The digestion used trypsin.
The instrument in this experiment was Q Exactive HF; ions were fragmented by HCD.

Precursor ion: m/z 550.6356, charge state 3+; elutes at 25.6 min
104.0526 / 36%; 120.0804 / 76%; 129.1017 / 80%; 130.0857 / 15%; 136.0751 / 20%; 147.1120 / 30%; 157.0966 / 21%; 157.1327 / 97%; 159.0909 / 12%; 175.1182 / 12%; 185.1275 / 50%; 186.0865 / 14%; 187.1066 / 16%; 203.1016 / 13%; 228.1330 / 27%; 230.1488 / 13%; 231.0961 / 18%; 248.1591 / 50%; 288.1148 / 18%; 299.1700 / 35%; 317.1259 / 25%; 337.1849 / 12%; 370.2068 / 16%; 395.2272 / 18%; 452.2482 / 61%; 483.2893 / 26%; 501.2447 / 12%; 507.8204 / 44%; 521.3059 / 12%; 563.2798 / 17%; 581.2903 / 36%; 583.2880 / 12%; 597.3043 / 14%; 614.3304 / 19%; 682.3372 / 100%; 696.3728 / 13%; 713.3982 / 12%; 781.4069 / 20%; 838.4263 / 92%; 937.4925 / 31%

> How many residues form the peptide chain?
Number of residues: 16.

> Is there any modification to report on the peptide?
No modifications to list.

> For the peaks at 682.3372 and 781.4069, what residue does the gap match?
The peaks are 99.0697 apart, matching valine (V) with residue mass 99.0684.

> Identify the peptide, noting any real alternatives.
ALLNAMVVGVTEGFTK (99%)

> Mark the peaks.
104.0526,immonium M
120.0804,immonium F
129.1017,y(1)-H2O
130.0857,y(1)-NH3
147.1120,y(1)
157.0966,internal VG
157.1327,a(2)
185.1275,b(2)
186.0865,internal NA
203.1016,internal TE-CO
228.1330,internal LN
230.1488,y(2)-H2O
231.0961,internal TE
248.1591,y(2)
299.1700,internal LNA
317.1259,internal NAM
395.2272,y(3)
452.2482,y(4)
483.2893,b(5)
563.2798,y(5)-H2O
581.2903,y(5)
597.3043,b(6)-NH3
614.3304,b(6)
682.3372,y(6)
696.3728,b(7)-NH3
713.3982,b(7)
781.4069,y(7)
838.4263,y(8)
937.4925,y(9)